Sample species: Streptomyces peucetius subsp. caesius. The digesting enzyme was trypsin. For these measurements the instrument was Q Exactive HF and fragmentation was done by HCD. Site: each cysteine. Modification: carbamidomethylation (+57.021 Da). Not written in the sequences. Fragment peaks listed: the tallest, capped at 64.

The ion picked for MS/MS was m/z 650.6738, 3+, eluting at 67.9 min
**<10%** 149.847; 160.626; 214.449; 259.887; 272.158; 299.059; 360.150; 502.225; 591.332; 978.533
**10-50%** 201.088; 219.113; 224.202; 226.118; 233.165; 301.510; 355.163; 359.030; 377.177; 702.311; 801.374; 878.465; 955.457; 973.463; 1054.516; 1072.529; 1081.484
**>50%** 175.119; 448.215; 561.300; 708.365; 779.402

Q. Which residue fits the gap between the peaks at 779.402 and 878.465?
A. With a residue mass of 99.068, valine (V) matches the gap of 99.063.

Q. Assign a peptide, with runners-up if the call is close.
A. LGTPQEFAEVVAFLASDR
How sure: high, 99%

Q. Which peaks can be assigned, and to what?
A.
175.119  y1
201.088  int(AE)
219.113  int(FA)
226.118  int(PQ)
272.158  b3
355.163  int(PQE)
360.150  y3-NH3
377.177  y3
448.215  y4
502.225  int(PQEF)
561.300  y5
702.311  int(PQEFAE)
708.365  y6
779.402  y7
878.465  y8
955.457  b9-H2O
973.463  b9
1054.516  b10-H2O
1072.529  b10

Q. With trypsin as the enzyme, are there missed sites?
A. Missed sites: 0.

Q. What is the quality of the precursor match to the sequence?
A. Expected m/z 650.6704; deviation +5.2 ppm.